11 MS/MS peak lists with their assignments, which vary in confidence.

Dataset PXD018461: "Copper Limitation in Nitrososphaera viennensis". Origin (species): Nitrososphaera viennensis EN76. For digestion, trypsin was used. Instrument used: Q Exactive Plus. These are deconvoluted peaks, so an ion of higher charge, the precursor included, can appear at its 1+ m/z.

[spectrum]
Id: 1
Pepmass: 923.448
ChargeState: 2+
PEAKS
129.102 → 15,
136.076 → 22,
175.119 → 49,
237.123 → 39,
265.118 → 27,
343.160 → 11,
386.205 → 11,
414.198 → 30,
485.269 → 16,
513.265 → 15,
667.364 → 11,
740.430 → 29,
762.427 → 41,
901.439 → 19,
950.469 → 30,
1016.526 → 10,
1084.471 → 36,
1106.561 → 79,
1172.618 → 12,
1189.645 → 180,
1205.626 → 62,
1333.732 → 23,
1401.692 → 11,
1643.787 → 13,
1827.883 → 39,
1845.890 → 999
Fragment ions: 136.076 imm(Y), 175.119 y1, 237.123 a2, 265.118 b2, 762.427 y6, 1016.526 y8-17, 1084.471 b9, 1172.618 y10-17, 1189.645 y10, 1401.692 y12-17, 1845.890 prec
Leading candidate: TYYNDGVRDFNVNLR
Certainty: 90%
Alternatives: none

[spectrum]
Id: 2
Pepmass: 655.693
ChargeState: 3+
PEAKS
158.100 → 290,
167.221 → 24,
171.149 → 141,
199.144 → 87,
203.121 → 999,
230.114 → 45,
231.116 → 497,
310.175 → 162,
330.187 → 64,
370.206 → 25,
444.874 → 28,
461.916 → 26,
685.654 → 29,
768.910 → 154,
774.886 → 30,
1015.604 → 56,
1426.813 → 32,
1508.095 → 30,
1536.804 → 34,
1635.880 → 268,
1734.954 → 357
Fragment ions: 171.149 VV-28 internal, 199.144 VV internal, 203.121 a2, 230.114 TQ internal, 231.116 b2, 310.175 y2, 330.187 b3, 768.910 y12(2+), 1015.604 y8, 1536.804 y12, 1635.880 y13, 1734.954 y14
Leading candidate: MVVVTQEYPRPVQKYK
Certainty: 90%
Alternatives: none

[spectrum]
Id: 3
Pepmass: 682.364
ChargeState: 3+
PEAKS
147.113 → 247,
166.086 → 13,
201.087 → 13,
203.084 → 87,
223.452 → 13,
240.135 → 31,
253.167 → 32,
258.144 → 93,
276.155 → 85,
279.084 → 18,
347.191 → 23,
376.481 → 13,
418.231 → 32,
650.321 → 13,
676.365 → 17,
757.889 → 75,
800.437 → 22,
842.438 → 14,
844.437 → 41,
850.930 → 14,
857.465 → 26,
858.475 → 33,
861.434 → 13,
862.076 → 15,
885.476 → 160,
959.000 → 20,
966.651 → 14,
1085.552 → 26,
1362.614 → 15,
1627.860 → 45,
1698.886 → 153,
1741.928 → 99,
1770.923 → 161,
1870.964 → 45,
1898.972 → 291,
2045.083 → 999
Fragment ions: 147.113 y1, 201.087 AE internal, 253.167 b2-17, 258.144 y2-18, 276.155 y2, 347.191 y3, 418.231 y4, 676.365 prec-18(3+), 757.889 b13(2+), 844.437 b7, 885.476 b16(2+), 1627.860 b14, 1698.886 b15, 1898.972 b17, 2045.083 prec
Leading candidate: LREWASTLSGREQLAAEK
Certainty: 90%
Alternatives: none

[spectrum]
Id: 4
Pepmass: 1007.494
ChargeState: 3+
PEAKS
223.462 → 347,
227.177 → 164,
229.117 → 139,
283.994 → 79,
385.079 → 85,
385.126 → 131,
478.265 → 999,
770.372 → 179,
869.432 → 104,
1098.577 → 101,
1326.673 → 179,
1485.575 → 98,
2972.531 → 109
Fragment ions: 227.177 b2, 229.117 LD internal, 478.265 y4, 770.372 y6, 869.432 y7, 1098.577 b10, 1326.673 b12
Leading candidate: LIEDKDVDGLLDLFDYDATVYEPFSK
Certainty: 60%
Alternatives: another sequence or form [40%]

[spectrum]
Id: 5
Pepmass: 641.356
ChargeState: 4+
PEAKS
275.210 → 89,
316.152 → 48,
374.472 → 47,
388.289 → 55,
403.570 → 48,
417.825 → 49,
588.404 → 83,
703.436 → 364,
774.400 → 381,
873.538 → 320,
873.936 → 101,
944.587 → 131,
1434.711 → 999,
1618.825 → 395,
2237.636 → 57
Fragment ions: 275.210 y2, 316.152 IDS internal, 388.289 y3, 588.404 y5, 703.436 y6, 774.400 b13(2+), 873.538 y8, 873.936 b16(2+), 944.587 y9, 1434.711 b12, 1618.825 b14
Leading candidate: RPQFSVRLDYGDLAAGIDSIIKK
Certainty: 90%
Alternatives: none

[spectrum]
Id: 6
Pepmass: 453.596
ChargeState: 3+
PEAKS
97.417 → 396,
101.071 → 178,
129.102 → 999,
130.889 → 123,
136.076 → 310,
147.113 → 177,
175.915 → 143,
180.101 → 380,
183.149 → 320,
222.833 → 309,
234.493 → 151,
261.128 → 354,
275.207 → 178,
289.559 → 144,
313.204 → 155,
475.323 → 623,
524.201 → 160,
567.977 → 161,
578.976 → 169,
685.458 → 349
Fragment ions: 101.071 imm(Q), 129.102 y1-18, 147.113 y1, 261.128 b2, 275.207 y2, 475.323 y4, 685.458 y6
Leading candidate: LM[+15.9949]LDGQPITVKK
Certainty: 90%
Alternatives: none

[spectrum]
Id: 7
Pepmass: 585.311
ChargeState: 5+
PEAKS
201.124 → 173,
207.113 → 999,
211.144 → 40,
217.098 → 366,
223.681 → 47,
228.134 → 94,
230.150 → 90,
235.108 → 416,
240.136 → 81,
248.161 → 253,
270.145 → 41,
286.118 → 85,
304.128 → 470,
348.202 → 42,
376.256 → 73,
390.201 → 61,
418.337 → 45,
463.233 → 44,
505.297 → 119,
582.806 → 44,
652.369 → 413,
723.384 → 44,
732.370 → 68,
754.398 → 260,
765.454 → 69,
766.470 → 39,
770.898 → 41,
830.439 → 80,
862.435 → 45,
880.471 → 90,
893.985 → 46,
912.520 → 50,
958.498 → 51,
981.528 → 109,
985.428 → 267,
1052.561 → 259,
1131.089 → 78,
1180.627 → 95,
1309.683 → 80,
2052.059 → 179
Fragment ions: 201.124 SL internal, 207.113 a2, 211.144 IP internal, 217.098 b2-18, 228.134 LGG internal, 230.150 y2-18, 235.108 b2, 248.161 y2, 304.128 b3-18, 348.202 PLH internal, 376.256 y3, 390.201 IFE internal, 463.233 PLHD internal, 505.297 y4, 652.369 y5, 723.384 PLHDFI internal, 754.398 y19(3+), 765.454 y6, 880.471 y7, 981.528 y8, 1052.561 y9, 1131.089 y19(2+), 1180.627 y10, 1309.683 y11
Leading candidate: FSSLGGIPLHDFITKEQATDIFEKTK
Certainty: 90%
Alternatives: none

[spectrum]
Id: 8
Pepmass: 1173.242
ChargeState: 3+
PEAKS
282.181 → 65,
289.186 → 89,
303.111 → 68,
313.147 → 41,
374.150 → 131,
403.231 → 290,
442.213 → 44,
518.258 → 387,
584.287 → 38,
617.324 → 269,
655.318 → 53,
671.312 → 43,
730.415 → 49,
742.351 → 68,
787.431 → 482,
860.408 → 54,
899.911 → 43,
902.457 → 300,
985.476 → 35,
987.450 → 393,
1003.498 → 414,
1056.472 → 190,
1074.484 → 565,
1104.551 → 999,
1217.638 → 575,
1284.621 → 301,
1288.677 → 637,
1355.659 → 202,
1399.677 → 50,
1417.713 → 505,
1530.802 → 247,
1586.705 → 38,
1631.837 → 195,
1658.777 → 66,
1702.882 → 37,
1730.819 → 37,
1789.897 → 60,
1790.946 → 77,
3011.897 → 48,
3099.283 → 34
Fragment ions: 282.181 PIA internal, 289.186 y3, 303.111 AC[+57.0215]A internal, 374.150 AC[+57.0215]AA internal, 403.231 y4, 442.213 PIAC[+57.0215] internal, 518.258 y5, 584.287 PIAC[+57.0215]AA internal, 617.324 y6, 730.415 y7, 787.431 y8, 902.457 y9, 987.450 b10, 1003.498 y10, 1056.472 b11-18, 1074.484 b11, 1104.551 y11, 1217.638 y12, 1284.621 b13, 1288.677 y13, 1355.659 b14, 1417.713 y14, 1530.802 y15, 1631.837 y16, 1702.882 y17, 1789.897 y18
Leading candidate: LGEHSSTFGASPIAC[+57.0215]AAASATLEALTTDGLVDNAAK
Certainty: 99%
Alternatives: none

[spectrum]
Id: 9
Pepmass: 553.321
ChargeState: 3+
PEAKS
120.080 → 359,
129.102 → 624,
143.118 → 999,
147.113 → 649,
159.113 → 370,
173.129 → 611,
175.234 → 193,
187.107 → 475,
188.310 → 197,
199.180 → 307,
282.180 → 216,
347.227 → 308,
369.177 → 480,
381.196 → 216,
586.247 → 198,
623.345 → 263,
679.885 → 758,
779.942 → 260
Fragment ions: 129.102 y1-18, 147.113 y1, 159.113 a2, 187.107 b2, 282.180 b3-18, 347.227 y3, 623.345 y11(2+), 679.885 y12(2+), 779.942 y14(2+)
Leading candidate: VSLIDESLRNAISLK
Certainty: 90%
Alternatives: none

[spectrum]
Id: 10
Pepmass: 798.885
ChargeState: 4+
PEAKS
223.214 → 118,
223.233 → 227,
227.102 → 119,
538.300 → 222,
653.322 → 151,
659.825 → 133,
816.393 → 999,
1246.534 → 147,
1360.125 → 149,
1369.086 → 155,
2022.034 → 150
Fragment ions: 227.102 PE internal, 538.300 y4, 653.322 y5, 816.393 y6, 1246.534 y10
Leading candidate: LMKDGVGEGKTRPDHPEVGNQMYDLYSR
Certainty: 60%
Alternatives: another sequence or form [40%]

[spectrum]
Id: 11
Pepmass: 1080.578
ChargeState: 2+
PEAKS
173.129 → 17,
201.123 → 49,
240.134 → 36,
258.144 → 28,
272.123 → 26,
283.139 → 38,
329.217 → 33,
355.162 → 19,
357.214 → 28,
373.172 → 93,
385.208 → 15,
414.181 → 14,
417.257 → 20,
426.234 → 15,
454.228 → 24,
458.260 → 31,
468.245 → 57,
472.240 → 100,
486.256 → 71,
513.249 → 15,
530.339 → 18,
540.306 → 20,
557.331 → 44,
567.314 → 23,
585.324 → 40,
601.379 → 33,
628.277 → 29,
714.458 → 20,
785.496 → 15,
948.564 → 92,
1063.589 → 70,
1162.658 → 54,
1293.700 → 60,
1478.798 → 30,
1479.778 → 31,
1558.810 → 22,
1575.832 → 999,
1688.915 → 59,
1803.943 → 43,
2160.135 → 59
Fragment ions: 173.129 a2, 201.123 b2, 240.134 b3-18, 258.144 b3, 272.123 GVD internal, 283.139 PGQ internal, 329.217 a4, 357.214 b4, 373.172 TGVD internal, 385.208 GVDI internal, 414.181 PGQM internal, 417.257 y3, 454.228 b5-18, 472.240 b5, 513.249 PGQMV internal, 530.339 y4, 557.331 a6, 567.314 b6-18, 585.324 b6, 601.379 y5, 628.277 PGQMVD internal, 714.458 y6, 785.496 y7, 948.564 y8, 1063.589 y9, 1162.658 y10, 1293.700 y11, 1558.810 y14-17, 1575.832 y14, 1688.915 y15, 1803.943 y16, 2160.135 prec
Leading candidate: VTGVDIPGQMVDYALALNKR
Certainty: 99%
Alternatives: none